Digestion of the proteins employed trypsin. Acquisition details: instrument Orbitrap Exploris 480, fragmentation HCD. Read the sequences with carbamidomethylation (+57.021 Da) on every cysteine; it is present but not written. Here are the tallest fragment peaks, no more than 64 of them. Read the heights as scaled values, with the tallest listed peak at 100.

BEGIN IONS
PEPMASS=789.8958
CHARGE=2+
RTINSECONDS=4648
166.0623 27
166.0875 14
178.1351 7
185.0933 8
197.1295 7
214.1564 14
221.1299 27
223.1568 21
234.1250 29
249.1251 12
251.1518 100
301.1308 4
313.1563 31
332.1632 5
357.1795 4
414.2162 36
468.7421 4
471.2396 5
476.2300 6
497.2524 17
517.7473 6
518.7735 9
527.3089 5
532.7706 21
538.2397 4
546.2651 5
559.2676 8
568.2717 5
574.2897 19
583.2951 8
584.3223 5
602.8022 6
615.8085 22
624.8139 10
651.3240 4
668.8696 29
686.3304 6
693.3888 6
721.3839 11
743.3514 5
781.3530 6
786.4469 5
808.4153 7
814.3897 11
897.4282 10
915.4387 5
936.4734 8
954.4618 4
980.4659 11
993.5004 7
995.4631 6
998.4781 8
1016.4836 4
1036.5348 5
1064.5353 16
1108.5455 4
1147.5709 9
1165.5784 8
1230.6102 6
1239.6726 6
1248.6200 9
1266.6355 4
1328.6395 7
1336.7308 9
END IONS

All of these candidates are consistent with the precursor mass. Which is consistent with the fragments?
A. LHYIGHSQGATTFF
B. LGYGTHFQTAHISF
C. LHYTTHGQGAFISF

Candidate A.

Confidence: 0.99
Ions assigned:
166.09 → y1
221.13 → internal-TF-CO
223.16 → a2
249.13 → internal-TF
251.15 → b2
301.13 → internal-HY
313.16 → y2
414.22 → b3
468.74 → b8(2+)
471.24 → internal-HYIG
497.25 → b9(2+)
532.77 → b10(2+)
574.29 → b11-H2O(2+)
583.30 → b11(2+)
584.32 → b5
624.81 → b12-H2O(2+)
693.39 → a6
721.38 → b6
808.42 → b7
936.47 → b8
993.50 → b9
995.46 → y9
1036.53 → a10
1064.54 → b10
1147.57 → b11-H2O
1165.58 → b11
1248.62 → b12-H2O
1266.64 → b12
1328.64 → y12